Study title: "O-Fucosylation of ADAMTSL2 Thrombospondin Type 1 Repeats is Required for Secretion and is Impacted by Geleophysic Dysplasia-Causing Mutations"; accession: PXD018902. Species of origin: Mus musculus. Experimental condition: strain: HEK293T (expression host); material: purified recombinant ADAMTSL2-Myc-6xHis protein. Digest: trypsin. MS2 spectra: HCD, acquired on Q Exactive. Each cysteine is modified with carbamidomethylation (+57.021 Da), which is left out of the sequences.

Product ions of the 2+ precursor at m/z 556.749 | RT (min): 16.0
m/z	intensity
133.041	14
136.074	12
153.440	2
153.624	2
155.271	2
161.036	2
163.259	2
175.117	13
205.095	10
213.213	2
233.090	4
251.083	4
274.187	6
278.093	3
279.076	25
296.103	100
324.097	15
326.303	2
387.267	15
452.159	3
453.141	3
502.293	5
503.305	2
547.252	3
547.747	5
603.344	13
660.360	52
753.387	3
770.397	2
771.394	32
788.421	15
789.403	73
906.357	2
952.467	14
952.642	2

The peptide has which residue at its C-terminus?
The residue is arginine (R).

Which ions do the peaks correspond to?
175.117: y1, 274.187: y2, 387.267: y3, 502.293: y4, 603.344: y5, 660.360: y6, 789.403: y7, 952.467: y8, 324.097: b2, 453.141: b3, 771.394: y7-H2O, 133.041: a1, 296.103: a2, 547.747: precursor-H2O^2+, 136.074: immonium Y

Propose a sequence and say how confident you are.
CYQ[Deamidated]GTDIVR
Probability correct: 0.99

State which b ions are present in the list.
b2 and b3.

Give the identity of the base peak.
m/z 296.103 is due to a2, that is, the first 2 residues (CY), charge 1+, minus CO.

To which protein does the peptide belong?
ADAMTS-like protein 2 (Adamtsl2, Q7TSK7), residues 886 to 894.